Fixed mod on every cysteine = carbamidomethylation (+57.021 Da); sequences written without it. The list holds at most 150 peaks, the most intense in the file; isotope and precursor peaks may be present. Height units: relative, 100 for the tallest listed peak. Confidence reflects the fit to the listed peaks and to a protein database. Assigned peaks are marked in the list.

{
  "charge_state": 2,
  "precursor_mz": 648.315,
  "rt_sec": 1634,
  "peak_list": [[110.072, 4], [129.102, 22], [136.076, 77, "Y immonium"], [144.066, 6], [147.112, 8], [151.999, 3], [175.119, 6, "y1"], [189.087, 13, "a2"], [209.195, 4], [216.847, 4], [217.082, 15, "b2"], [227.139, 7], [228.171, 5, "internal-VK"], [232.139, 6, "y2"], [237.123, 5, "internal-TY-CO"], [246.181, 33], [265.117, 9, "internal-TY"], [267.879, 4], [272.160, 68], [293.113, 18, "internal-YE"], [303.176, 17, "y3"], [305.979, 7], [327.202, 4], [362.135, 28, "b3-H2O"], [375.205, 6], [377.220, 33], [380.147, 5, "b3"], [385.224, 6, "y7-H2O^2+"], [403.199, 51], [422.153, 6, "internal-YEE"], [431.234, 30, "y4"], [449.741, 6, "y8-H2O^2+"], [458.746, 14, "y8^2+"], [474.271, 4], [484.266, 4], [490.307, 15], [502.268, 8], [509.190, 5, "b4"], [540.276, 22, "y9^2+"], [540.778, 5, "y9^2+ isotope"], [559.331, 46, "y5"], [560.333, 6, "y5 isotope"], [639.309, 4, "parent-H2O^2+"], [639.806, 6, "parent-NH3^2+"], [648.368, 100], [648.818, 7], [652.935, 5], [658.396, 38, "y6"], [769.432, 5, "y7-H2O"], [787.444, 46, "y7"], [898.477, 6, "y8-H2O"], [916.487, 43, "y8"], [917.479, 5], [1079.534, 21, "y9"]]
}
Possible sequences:
1. DTYEEVKQAGR 0.99
PTMs: none | Theoretical neutral mass: 1294.6153 Da | Backbone bonds with an ion: 9 of 10 | Protein match: Ethanolamine-phosphate cytidylyltransferase (PCYT2, Q99447) | Organism: Homo sapiens | Residues the ladder does not order: D1-T2

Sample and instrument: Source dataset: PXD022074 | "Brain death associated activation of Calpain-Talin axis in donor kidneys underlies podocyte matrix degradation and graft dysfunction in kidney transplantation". The sample under study is from Homo sapiens. Sample details: run type: fraction series; material: kidney cortex biopsy, pooled; fraction: gel slice 14. Peptides were produced with trypsin as the protease. The data come from Q Exactive HF.